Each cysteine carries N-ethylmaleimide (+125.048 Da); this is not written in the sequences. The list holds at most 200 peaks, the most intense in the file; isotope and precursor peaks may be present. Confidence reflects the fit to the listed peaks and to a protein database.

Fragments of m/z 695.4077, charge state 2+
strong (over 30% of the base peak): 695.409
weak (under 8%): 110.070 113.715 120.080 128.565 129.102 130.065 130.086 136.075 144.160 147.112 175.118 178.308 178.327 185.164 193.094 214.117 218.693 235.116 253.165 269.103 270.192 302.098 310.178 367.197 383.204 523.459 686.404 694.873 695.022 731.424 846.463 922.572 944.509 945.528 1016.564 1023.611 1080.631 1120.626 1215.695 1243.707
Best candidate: IRPLESLLTGYK
Estimated probability: 0.85
Formula: C64H108N16O18 | Backbone bonds with an ion: 5 of 11 | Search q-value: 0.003 | Observed mass: 1388.801 Da | Peptide ends: one end was not made by the enzyme | Residues whose order the peaks leave open: I1-R2, P3-L8
Annotated peaks: 129.102 y1-H2O, 130.086 y1-NH3, 136.075 Imm-Y, 147.112 y1, 253.165 b2-NH3, 270.192 b2, 310.178 y2, 367.197 y3, 686.404 p-H2O²⁺, 695.409 p²⁺, 922.572 b8, 1023.611 b9, 1080.631 b10, 1120.626 y10, 1243.707 b11

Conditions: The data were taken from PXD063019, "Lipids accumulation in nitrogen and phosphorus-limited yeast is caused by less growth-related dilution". The study's record names Yarrowia lipolytica and Rhodotorula toruloides. Recorded for this sample: strain: IFO0880; material: cells; method: label-free data-dependent acquisition, Orbitrap Fusion Lumos. Enzyme: trypsin. Peptides were fragmented with HCD.